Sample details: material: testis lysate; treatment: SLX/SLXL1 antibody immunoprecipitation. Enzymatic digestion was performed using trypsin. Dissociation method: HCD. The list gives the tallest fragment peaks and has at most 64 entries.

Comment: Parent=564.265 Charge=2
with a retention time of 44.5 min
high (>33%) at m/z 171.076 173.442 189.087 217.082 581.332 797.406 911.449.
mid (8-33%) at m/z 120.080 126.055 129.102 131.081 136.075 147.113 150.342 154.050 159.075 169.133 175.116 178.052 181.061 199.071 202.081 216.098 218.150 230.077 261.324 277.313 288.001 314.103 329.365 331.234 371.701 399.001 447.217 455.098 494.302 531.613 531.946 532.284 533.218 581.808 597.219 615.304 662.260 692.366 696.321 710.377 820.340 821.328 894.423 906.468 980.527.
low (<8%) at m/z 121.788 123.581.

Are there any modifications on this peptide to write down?
Nope.

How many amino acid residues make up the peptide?
The peptide has 10 residues.

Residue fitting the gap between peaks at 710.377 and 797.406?
They sit 87.029 apart, and that matches serine (S) (residue mass 87.032).

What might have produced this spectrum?
SENSESYLAK
Est. probability: 99%

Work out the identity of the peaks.
129.10,y1-H2O
136.08,immonium Y
147.11,y1
189.09,a2
199.07,b2-H2O
202.08,NS internal
217.08,b2
218.15,y2
314.10,b3-NH3
331.23,y3
494.30,y4
581.33,y5
692.37,y6-H2O
710.38,y6
797.41,y7
894.42,y8-NH3
911.45,y8

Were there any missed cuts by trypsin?
Missed cleavages: none.

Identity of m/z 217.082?
Assignment for m/z 217.082: b2, i.e. the first 2 residues (SE), charge 1+.

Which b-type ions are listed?
b2.

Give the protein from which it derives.
Serine/threonine-protein kinase Nek2 (Nek2, O35942), residues 396 to 405.